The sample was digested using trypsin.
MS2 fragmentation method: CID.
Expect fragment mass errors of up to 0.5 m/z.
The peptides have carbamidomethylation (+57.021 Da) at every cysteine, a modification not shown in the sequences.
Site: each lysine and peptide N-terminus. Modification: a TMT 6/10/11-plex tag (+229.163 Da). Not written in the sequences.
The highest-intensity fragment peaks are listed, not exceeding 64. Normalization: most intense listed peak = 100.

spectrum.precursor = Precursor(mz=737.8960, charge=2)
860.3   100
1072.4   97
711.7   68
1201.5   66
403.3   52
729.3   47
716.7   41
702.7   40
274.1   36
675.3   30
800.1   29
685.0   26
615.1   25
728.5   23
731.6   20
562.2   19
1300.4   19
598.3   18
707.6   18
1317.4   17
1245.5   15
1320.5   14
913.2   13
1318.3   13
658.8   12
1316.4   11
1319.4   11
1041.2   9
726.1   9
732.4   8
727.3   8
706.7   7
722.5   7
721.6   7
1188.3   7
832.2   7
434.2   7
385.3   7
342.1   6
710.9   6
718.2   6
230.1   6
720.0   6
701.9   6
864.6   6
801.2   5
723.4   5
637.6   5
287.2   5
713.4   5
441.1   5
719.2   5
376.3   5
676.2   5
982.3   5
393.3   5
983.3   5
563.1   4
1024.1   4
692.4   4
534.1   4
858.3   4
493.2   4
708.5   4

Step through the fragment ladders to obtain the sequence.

Precursor: m/z 737.8960; charge: 2+; neutral mass: 1473.777 Da.

Beginning at water plus a proton (19.018), read the y ions from the C-terminus:
y2 274.1: +255.1 = a gap consistent with R + V
y3 403.3: +129.2 = E
y5 615.1: +211.8 = a gap consistent with D + P, or L/I + V
y7 800.1: +185.0 = a gap consistent with A + N, or G + Q
y8 913.2: +113.1 = L/I
y9 1041.2: +128.0 = Q
Step from the last y ion to MH+: 433.6 = a gap consistent with F + G, or G + M(+15.99), after taking off the terminal +229.16

The b series goes from the N-terminus, and its starting value is a proton (1.007):
b1 287.2: +286.2 = G with the terminal +229.16
b2 434.2: +147.0 = F
b3 562.2: +128.0 = Q
b4 675.3: +113.1 = L/I
b6 860.3: +185.0 = a gap consistent with A + N, or G + Q
b8 1072.4: +212.1 = a gap consistent with D + P, or L/I + V
b9 1201.5: +129.1 = E
b10 1300.4: +98.9 = V
Final b -> MH+ less water: 156.4 = R

From these steps alone: GFQL<gap 185.0><gap 212.1>EVR. Any L could be I.

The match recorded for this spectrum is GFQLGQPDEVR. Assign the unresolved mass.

185.0 = GQ (calculated 185.080)
212.1 = PD (calculated 212.080)
Calculated mass 1473.778 Da; observed 1473.777 Da.

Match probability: 0.99
Fragment assignments: 274.1 y2 | 287.2 b1 | 403.3 y3 | 434.2 b2 | 534.1 a3 | 562.2 b3 | 563.1 b3 isotope | 615.1 y5 | 675.3 b4 | 676.2 b4 isotope | 726.1 y6-NH3 | 728.5 precursor-H2O²⁺ | 800.1 y7 | 801.2 y7 isotope | 860.3 b6 | 913.2 y8 | 1041.2 y9 | 1072.4 b8 | 1201.5 b9 | 1300.4 b10